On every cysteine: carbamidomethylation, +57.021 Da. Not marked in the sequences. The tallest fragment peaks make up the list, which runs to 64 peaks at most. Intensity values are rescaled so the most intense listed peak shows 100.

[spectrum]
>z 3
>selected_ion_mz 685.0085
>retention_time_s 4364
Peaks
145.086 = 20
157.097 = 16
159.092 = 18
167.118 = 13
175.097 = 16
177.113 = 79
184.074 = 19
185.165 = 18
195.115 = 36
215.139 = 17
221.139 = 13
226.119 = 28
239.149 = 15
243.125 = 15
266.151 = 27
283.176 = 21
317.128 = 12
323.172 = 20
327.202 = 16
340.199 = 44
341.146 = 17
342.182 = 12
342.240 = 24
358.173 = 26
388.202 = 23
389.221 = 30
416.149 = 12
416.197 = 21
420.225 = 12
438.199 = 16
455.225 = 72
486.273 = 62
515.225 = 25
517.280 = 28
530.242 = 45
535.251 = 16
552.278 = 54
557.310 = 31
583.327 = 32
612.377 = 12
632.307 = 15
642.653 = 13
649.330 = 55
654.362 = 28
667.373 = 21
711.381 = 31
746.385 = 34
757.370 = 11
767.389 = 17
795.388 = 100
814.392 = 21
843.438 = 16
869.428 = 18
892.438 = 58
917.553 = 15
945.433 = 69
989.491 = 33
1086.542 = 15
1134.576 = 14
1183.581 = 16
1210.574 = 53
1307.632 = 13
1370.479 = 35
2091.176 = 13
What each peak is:
  358.173 y3
  455.225 y4
  552.278 y5
  649.330 y6
  746.385 y7
  843.438 y8
  157.097 b2
  416.197 b5
  757.370 b8
  814.392 b9
  945.433 b10
  1210.574 b13
  1307.632 b14
  341.146 y3-NH3
  438.199 y4-NH3
  535.251 y5-NH3
  632.307 y6-NH3
  388.202 a5
  266.151 internal PPA
  323.172 internal PPQ
  342.182 internal PPF
  389.221 internal PPPP
  420.225 internal PPPQ
  486.273 internal PPPPP
  517.280 internal PPPPQ
  530.242 internal PPFGM
  557.310 internal PPAPPP
  583.327 internal PPPPPP
Proposed peptide: GVAGMPPFGMPPAPPPPPPQN 99%
Theoretical neutral mass: 2051.9961 Da | Precursor mass error: +3.7 ppm | Explained intensity: 49% | Protein match: Splicing factor 1 (SF1, Q15637) | Organism: Homo sapiens | Precursor neutral mass: 2052.004 Da | Stretches of unproven order: G1-V2, A3-M5, P6-F8, P11-A13, P19-N21

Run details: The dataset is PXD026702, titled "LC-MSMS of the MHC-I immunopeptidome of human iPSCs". In terms of species, the sample is from Homo sapiens. Prep note: protease digestion skipped. Acquisition was done on Q Exactive HF.